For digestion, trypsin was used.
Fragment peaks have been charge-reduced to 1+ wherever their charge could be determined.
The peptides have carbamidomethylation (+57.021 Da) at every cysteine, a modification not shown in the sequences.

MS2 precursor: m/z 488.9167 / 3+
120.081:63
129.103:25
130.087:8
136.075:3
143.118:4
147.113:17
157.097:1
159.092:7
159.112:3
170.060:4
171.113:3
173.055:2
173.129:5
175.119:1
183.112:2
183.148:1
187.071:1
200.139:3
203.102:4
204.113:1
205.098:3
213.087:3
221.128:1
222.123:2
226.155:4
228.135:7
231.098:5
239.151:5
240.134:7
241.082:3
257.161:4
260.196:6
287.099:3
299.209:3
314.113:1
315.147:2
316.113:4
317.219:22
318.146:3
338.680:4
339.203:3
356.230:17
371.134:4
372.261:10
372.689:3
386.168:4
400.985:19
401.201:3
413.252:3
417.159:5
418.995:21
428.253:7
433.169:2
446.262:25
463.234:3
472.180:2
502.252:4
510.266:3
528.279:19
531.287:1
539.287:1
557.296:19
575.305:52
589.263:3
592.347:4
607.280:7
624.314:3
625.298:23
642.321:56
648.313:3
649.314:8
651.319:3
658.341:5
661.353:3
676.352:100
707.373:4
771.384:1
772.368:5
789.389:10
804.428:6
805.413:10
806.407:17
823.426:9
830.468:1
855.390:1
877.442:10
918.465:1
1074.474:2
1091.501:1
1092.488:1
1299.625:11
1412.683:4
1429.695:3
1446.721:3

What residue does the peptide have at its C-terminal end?
K (lysine).

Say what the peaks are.
147.113 = y1, 260.196 = y2, 317.219 = y3, 159.112 = y3++, 446.262 = y4, 575.305 = y5, 676.352 = y6, 338.680 = y6++, 823.426 = y7, 257.161 = b2, 356.230 = b3, 413.252 = b4, 528.279 = b5, 642.321 = b6, 789.389 = b7, 129.103 = y1-H2O, 130.087 = y1-NH3, 299.209 = y3-H2O, 428.253 = y4-H2O, 557.296 = y5-H2O, 658.341 = y6-H2O, 805.413 = y7-H2O, 1091.501 = y10-H2O, 1092.488 = y10-NH3, 239.151 = b2-H2O, 240.134 = b2-NH3, 120.081 = b2-H2O++, 339.203 = b3-NH3, 510.266 = b5-H2O, 624.314 = b6-H2O, 625.298 = b6-NH3, 771.384 = b7-H2O, 772.368 = b7-NH3, 143.118 = int GL-CO, 157.097 = int VG, 171.113 = int GL, 173.055 = int GD, 187.071 = int EG, 200.139 = int QV-CO, 203.102 = int TE-CO, 213.087 = int TE-H2O, 228.135 = int QV, 231.098 = int TE, 287.099 = int GDN, 316.113 = int EEG, 386.168 = int VGDN, 417.159 = int TEEG

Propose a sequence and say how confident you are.
1. KQVGDNFTEEGLK (0.99)

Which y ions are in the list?
y1, y2, y3, y4, y5, y6 and y7.

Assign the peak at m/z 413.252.
That peak, m/z 413.252, is b4: the first 4 residues (KQVG), charge 1+.